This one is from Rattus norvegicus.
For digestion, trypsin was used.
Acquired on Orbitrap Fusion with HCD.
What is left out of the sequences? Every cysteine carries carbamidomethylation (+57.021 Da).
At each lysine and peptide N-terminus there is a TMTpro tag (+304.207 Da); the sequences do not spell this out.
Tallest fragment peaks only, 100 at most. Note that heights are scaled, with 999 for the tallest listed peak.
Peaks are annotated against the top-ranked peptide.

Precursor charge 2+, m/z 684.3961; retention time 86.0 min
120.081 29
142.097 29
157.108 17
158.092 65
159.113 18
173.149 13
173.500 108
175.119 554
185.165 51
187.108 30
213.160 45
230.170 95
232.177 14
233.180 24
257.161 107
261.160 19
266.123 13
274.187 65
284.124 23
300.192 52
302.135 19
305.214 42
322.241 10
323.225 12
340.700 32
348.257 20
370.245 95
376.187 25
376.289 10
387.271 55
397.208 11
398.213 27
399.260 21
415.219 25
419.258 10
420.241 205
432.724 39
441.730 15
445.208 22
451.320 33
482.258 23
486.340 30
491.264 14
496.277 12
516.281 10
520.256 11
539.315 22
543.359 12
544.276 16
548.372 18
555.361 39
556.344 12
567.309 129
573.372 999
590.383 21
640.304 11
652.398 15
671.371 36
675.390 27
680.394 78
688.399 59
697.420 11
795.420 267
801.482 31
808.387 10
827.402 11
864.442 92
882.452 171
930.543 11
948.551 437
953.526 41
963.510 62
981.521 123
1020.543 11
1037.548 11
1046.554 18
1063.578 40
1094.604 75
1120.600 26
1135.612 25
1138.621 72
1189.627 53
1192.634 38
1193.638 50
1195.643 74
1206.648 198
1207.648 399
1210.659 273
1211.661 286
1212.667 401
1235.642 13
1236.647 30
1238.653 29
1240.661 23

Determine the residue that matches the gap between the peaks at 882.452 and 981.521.
The gap equals 99.069 and corresponds to valine (V), which has a residue mass of 99.068.

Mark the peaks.
175.119 -> y1 +R, 274.187 -> y2 +V, 387.271 -> y3 +L, 486.340 -> y4 +V, 573.372 -> y5 +S, 688.399 -> y6 +D, 801.482 -> y7 +I, 948.551 -> y8 +F, 420.241 -> b1 +D, 567.309 -> b2 +F, 680.394 -> b3 +I, 795.420 -> b4 +D, 882.452 -> b5 +S, 981.521 -> b6 +V, 1094.604 -> b7 +L, 157.108 -> y1-18, 158.092 -> y1-17, 257.161 -> y2-17, 370.245 -> y3-17, 555.361 -> y5-18, 556.344 -> y5-17, 671.371 -> y6-17, 930.543 -> y8-18, 864.442 -> b5-18, 963.510 -> b6-18, 539.315 -> a2, 652.398 -> a3, 953.526 -> a6, 675.390 -> p-18^2, 159.113 -> int. SV-28, 185.165 -> int. VL-28, 187.108 -> int. SV, 213.160 -> int. VL, 261.160 -> int. FI, 284.124 -> int. DSV-18, 300.192 -> int. SVL, 302.135 -> int. DSV, 376.187 -> int. FID, 399.260 -> int. SVLV, 415.219 -> int. IDSV, 120.081 -> imm F, 305.214 -> whole tag

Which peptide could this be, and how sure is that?
1) DFIDSVLVR (99%)

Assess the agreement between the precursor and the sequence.
Compared with the calculated m/z (684.3963), the error amounts to -0.3 ppm.